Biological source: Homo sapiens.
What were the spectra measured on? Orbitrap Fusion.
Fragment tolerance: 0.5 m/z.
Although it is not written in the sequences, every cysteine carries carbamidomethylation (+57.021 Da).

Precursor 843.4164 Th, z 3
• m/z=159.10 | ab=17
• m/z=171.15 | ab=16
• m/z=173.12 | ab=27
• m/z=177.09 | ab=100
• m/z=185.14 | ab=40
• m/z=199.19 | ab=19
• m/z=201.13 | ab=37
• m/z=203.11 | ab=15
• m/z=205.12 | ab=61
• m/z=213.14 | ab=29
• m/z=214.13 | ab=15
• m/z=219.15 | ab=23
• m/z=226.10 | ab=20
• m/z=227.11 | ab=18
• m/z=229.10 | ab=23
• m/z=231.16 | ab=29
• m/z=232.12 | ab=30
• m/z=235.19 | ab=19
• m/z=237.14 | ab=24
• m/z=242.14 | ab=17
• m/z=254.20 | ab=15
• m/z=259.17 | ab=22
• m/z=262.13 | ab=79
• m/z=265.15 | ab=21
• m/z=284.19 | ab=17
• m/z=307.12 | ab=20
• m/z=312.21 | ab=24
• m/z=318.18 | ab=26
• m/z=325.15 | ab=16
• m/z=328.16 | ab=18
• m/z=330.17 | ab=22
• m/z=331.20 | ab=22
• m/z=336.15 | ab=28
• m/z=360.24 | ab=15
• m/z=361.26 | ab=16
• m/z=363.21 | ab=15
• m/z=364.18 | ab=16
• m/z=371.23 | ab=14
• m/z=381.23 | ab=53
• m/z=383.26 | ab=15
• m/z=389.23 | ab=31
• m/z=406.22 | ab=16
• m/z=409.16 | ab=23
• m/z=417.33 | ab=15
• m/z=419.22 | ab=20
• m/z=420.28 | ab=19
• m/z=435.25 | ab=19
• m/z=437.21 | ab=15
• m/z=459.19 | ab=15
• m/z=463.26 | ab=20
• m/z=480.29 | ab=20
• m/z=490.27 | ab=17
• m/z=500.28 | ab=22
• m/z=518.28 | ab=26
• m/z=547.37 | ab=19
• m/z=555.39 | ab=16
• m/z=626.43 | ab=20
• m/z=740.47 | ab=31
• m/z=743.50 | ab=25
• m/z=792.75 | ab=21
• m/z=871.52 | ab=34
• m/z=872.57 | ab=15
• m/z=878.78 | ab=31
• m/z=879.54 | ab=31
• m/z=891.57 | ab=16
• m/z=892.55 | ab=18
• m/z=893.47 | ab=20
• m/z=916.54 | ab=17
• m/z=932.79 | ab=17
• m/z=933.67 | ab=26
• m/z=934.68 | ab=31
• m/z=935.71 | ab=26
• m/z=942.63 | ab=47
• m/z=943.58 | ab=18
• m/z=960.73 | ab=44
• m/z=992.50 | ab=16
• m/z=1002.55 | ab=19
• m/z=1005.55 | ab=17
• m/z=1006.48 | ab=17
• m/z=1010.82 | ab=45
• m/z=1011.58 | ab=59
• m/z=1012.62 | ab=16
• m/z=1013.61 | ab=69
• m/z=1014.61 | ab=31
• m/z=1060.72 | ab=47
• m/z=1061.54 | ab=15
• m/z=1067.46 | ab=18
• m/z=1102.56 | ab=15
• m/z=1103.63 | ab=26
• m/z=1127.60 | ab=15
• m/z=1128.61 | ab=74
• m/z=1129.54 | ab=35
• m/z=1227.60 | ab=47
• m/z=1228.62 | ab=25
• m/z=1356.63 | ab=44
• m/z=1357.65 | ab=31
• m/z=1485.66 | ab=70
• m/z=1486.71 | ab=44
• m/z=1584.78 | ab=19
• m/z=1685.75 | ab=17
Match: GFGFVTYATVEEVDAAMNAR[Label:13C(6)15N(4)]PHK[Label:13C(6)15N(2)]
Certainty: very strong, 99%
Mass error: -0.4 ppm
Explained intensity: 47%
Bonds covered: 19 of 22
Observed mass: 2527.227 Da
Order taken from the database: G1-F2, P21-K23
Peak assignments:
ion	m/z
a2	177.09
b3	262.13
y10	1128.61
y13	1485.66
y9	1013.61
b2	205.12
a4	381.23
y11	1227.60
y8	942.63
y19^2	1060.72
y18^2	1010.82
y17^2	960.73
y12	1356.63
y13 isotope	1486.71
y10 isotope	1129.54
y7	871.52
y6	740.47
y3	389.23
y16^2	878.78
y9 isotope	1014.61
y12 isotope	1357.65
y11 isotope	1228.62
y13^2	743.50
b4	409.16
y5	626.43
a5	480.29
y14	1584.78
y8 isotope	943.58
b5-H2O	490.27
y15	1685.75
y4	555.39
y7 isotope	872.57